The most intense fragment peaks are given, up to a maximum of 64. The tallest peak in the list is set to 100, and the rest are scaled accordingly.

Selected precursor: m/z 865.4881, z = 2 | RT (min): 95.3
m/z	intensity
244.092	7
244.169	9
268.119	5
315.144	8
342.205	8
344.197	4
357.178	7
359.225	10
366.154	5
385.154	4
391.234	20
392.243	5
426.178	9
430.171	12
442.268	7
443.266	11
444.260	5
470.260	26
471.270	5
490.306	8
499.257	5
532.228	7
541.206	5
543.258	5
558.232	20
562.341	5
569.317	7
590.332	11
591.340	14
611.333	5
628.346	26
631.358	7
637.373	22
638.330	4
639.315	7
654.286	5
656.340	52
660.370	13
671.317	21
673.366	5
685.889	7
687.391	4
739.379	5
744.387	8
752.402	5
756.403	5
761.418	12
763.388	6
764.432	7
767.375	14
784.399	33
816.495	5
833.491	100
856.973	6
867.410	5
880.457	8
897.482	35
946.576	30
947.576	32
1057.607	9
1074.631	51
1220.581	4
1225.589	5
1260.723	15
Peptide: ILDQWQLPVFVFPK, probability 50% / LIDQWQLPVFVFPK, probability 50%
Interpreted peaks (first sequence): int DQ at 244.092; y2 at 244.169; int QW at 315.144; b3 at 342.205; int PVF at 344.197; int LDQ at 357.178; y3 at 391.234; int DQW at 430.171; a4 at 442.268; int PVFV at 443.266; b4 at 470.260; y4 at 490.306; int LDQW at 543.258; int DQWQ at 558.232; int PVFVF at 590.332; a5 at 628.346; y5 at 637.373; b5-H2O at 638.330; b5-NH3 at 639.315; b5 at 656.340; int PVFVFP at 687.391; y12^2+ at 752.402; a6 at 756.403; b6-NH3 at 767.375; b6 at 784.399; y7 at 833.491; precursor-NH3^2+ at 856.973; b7-NH3 at 880.457; b7 at 897.482; y8 at 946.576; y8 isotope at 947.576; y9-NH3 at 1057.607; y9 at 1074.631; y10 at 1260.723

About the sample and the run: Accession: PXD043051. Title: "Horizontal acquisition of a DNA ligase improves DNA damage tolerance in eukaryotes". The sample was prepared from Adineta vaga. Sample details: material: whole animal soluble protein extract. Proteins were subjected to digestion with trypsin. Spectra from timsTOF Pro.